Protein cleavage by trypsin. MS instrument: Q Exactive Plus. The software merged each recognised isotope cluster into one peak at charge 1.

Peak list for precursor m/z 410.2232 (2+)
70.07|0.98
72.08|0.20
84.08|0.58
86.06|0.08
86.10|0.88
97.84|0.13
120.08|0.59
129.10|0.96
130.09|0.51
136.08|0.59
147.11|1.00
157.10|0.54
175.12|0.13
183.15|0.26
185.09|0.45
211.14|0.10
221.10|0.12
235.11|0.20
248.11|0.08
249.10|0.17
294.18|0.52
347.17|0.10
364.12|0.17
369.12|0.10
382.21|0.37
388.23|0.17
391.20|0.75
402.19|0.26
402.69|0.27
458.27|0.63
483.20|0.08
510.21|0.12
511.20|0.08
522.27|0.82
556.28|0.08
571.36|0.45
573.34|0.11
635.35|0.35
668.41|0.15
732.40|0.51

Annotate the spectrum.
175.12,y1
522.27,y4
635.35,y5
732.40,y6
185.09,b2
458.27,y4-CH4SO
571.36,y5-CH4SO
668.41,y6-CH4SO
157.10,a2
70.07,imm(P)
86.10,imm(L/I)

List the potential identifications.
SPISIM[Oxidation]R
Conf.: very high
Lower-ranked matches: none in contention

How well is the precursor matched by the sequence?
Compared with the calculated m/z (410.2233), the error amounts to -0.2 ppm.